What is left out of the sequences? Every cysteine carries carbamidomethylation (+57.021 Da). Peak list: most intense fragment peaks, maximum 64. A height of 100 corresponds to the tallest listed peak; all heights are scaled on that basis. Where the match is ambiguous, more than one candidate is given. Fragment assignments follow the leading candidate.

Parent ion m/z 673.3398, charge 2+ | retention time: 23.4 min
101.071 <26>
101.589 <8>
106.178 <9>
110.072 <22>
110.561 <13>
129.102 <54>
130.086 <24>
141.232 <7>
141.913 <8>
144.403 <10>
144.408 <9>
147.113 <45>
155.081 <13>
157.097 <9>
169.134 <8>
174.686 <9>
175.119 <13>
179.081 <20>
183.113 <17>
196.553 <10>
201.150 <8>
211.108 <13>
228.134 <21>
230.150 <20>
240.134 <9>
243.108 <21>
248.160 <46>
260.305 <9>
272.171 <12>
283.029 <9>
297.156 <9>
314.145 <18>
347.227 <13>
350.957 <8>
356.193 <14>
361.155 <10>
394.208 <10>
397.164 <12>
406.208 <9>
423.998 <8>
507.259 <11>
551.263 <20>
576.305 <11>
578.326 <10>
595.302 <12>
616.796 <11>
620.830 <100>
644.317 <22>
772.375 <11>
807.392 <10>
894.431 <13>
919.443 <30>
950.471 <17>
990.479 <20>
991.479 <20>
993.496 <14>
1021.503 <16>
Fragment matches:
129.102 y1-H2O
248.160 y2
147.113 y1
919.443 y7
101.071 Q immonium
130.086 y1-NH3
644.317 y5
110.072 H immonium
228.134 b2
991.479 y8 isotope
990.479 y8
230.150 y2-H2O
551.263 y9-NH3++
314.145 y5-NH3++
356.193 b3
347.227 y3
211.108 b2-NH3
397.164 HCV internal
616.796 y10++
507.259 y4
772.375 y6
361.155 CVT internal
ID: LNQAFQHCVTK
P(correct): 99%
PTMs: only the fixed ones
Chemical formula: C58H92N18O17S
Matched intensity: 50%
Bonds covered: 10 of 10
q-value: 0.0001
From protein: Indoleamine 2,3-dioxygenase 1 (ido1, A0A671VJC2)
Neutral mass: 1344.665 Da

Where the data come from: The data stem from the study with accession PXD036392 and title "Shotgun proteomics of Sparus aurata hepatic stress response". The sample was obtained from Sparus aurata. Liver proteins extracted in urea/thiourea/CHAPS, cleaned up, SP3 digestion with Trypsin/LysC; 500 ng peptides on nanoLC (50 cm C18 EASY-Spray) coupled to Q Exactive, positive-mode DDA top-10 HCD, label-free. Protein cleavage by trypsin. Instrument = Q Exactive.